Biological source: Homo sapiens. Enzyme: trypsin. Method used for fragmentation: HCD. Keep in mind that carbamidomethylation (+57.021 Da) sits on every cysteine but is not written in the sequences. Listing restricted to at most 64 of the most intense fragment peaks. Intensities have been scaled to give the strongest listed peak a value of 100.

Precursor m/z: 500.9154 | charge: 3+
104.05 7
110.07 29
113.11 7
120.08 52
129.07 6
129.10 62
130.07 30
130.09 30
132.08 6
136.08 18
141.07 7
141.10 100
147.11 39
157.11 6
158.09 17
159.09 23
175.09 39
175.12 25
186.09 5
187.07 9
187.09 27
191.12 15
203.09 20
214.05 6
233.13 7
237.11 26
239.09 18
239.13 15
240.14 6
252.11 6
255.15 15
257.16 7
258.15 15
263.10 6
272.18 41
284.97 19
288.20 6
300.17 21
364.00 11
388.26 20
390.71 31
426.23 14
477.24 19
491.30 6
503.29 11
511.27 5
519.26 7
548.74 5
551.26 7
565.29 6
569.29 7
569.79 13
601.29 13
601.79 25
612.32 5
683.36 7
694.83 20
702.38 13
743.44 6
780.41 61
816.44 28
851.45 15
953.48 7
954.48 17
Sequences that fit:
#1 LWTM(ox)HNAQDLQK: 0.99
Molecular formula: C65H101N19O20S | Calculated mass: 1499.7191 Da | Precursor error: +3.5 ppm | Share of listed intensity explained: 31% | Bonds covered: 6 of 11 | Taxon: Homo sapiens | Neutral mass: 1499.724 Da | Order not shown by the fragments: L1-W2, T3-M4, H5-N6, A7-Q8, L10-Q11
Interpreted peaks:
104.05,immonium M
110.07,immonium H
129.10,y1-H2O
130.09,y1-NH3
147.11,y1
159.09,immonium W
257.16,y2-H2O
258.15,y2-NH3
272.18,a2
300.17,b2
388.26,y3
477.24,y8 2+
503.29,y4
569.29,y10-CH4SO 2+
601.29,y10 2+
702.38,y6
953.48,y8